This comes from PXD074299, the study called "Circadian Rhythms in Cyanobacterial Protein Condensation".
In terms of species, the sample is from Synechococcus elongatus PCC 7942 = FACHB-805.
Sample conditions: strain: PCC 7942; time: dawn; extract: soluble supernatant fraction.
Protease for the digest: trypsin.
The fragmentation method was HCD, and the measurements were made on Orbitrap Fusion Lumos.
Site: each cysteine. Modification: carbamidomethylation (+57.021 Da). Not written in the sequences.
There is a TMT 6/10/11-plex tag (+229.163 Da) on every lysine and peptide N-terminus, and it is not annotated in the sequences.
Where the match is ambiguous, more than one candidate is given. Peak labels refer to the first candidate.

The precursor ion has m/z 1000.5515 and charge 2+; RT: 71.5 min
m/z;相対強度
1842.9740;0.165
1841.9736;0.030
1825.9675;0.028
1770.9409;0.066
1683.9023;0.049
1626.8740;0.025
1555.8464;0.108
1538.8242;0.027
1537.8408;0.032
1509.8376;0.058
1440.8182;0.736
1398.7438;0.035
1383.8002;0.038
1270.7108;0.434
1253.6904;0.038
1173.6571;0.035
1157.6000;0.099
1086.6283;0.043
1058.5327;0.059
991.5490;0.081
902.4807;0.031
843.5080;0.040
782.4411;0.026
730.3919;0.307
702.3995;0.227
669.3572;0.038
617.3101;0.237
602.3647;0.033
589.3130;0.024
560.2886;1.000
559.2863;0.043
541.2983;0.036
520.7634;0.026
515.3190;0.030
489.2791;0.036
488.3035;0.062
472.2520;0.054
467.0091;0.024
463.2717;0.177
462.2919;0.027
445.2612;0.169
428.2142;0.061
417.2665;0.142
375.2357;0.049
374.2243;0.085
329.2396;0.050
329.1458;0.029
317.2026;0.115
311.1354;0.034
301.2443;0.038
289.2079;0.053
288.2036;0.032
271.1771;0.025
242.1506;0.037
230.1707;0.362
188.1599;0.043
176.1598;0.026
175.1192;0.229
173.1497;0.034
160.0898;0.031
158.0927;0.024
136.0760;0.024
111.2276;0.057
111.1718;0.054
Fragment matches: 158.0927 = y1-NH3 | 175.1192 = y1 | 230.1707 = cleaved tag | 242.1506 = int. IQ | 271.1771 = y2-NH3 | 288.2036 = y2 | 289.2079 = a1 | 317.2026 = b1 | 329.1458 = int. PSSG | 374.2243 = b2 | 375.2357 = y3 | 417.2665 = a3 | 428.2142 = int. PSSGV | 445.2612 = b3 | 472.2520 = y4-NH3 | 489.2791 = y4 | 541.2983 = int. PSSGVI | 560.2886 = b4 | 589.3130 = a5 | 602.3647 = y5 | 617.3101 = b5 | 702.3995 = a6 | 730.3919 = b6 | 843.5080 = y7 | 991.5490 = precursor-H2O(2+) | 1058.5327 = b10 | 1086.6283 = y10 | 1157.6000 = b11 | 1173.6571 = y11 | 1383.8002 = y13 | 1398.7438 = b13 | 1440.8182 = y14 | 1537.8408 = y15-H2O | 1538.8242 = y15-NH3 | 1555.8464 = y15 | 1626.8740 = y16 | 1683.9023 = y17
Best candidate: SGAN(+0.98)GIPSSGVIQINSIR
Reliability: 98%
PTMs: deamidation on N4 | Precursor error: -0.8 ppm | Bonds covered: 15 of 17 | Precursor neutral mass: 1999.088 Da